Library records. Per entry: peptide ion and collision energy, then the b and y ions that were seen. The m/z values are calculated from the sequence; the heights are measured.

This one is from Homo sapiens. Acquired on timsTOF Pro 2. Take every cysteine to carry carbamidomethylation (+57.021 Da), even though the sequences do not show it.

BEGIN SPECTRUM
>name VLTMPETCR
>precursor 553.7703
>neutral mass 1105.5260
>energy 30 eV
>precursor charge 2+
m/z  height  annotation
662.293  100  y5
894.381  86  y7
793.333  27  y6
565.240  19  y4
314.207  15  b3
213.160  14  b2
772.391  11  b7
1007.465  8  y8
END SPECTRUM

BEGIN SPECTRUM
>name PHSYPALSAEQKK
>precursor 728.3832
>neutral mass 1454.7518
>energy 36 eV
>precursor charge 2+
m/z  height  annotation
1221.647  100  y11
235.119  71  b2
485.214  60  b4
653.304  58  b6
322.151  56  b3
1181.559  44  b11
874.499  42  y8
924.457  41  b9
1134.615  41  y10
803.462  40  y7
403.266  37  y3
853.420  36  b8
766.388  34  b7
690.378  33  y6
1358.706  33  y12
971.552  28  y9
603.346  25  y5
END SPECTRUM

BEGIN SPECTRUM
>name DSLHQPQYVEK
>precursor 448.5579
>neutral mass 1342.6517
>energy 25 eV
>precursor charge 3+
m/z  height  annotation
538.287  100  y4
514.762  65  y8 2+
291.138  64  b5 2+
763.398  62  y6
571.304  59  y9 2+
666.346  58  y5
581.268  54  b5
614.820  47  y10 2+
453.209  42  b4
375.224  39  y3
599.280  39  b10 2+
806.379  37  b7
382.203  27  y6 2+
203.066  26  b2
969.442  24  b8
678.321  23  b6
891.457  22  y7
339.664  21  b6 2+
276.155  10  y2
END SPECTRUM

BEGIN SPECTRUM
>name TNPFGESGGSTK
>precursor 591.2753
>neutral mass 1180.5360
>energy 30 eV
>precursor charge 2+
m/z  height  annotation
722.332  100  y8
966.453  73  y10
216.098  22  b2
869.400  19  y9
536.267  18  y6
335.193  14  y3
665.310  13  y7
313.151  11  b3
392.214  9  y4
517.241  7  b5
449.235  6  y5
733.315  6  b7
934.390  5  b10
END SPECTRUM